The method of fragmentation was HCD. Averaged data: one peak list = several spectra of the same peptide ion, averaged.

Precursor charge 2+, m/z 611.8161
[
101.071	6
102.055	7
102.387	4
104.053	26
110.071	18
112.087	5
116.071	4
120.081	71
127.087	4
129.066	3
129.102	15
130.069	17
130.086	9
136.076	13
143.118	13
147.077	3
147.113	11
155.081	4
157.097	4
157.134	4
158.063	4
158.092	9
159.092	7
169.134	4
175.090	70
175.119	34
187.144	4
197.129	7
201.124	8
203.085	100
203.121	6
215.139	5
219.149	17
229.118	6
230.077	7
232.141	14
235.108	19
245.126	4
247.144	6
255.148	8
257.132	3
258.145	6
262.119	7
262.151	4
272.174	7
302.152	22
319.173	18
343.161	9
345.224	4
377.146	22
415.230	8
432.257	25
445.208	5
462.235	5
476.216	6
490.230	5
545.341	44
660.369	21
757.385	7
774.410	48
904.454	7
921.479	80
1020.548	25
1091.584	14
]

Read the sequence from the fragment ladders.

Converting the precursor at m/z 611.8161 (2+) to neutral mass gives 1221.618 Da.

y series read C-terminus first; origin at water plus a proton (19.018):
y1 175.119: +156.101 = R
y2 262.151: +87.032 = S
y3 319.173: +57.022 = G
y4 432.257: +113.084 = L/I
y5 545.341: +113.084 = L/I
y6 660.369: +115.028 = D
y7 774.410: +114.041 = N
y8 921.479: +147.069 = F
y9 1020.548: +99.069 = V
y10 1091.584: +71.036 = A
Beyond the last y ion, up to the whole peptide (MH+): 131.04 = M

The b series goes from the N-terminus, and its starting value is a proton (1.007):
b2 203.085: +202.078 = perhaps A + M, or C + V, or D + S, or T + T (order unknown)
b3 302.152: +99.067 = V
b(n) 904.454: +602.302 = a gap (residues unknown)
The last b ion falls 300.16 short of MH+ minus water, which corresponds to a gap (residues unknown)

MAVFNDILGSR, calculated mass 1221.618 Da, is the peptide that was matched. Note that the steps do not separate L from I.

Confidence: 0.99
Fragment matches: 104.053 = Imm-M, 112.087 = Imm-R-NH3, 120.081 = Imm-F, 158.092 = y_1-NH3, 175.090 = a_2, 175.119 = y_1, 201.124 = internal DI-CO, 203.085 = b_2, 219.149 = internal VF-CO, 229.118 = internal DI, 230.077 = internal ND, 245.126 = y_2-NH3, 247.144 = internal VF, 258.145 = internal LGS, 262.119 = internal FN, 262.151 = y_2, 302.152 = b_3, 319.173 = y_3, 343.161 = internal NDI, 377.146 = internal FND, 415.230 = y_4-NH3, 432.257 = y_4, 476.216 = internal VFND, 490.230 = internal FNDI, 545.341 = y_5, 660.369 = y_6, 757.385 = y_7-NH3, 774.410 = y_7, 904.454 = b_8, 921.479 = y_8, 1020.548 = y_9, 1091.584 = y_10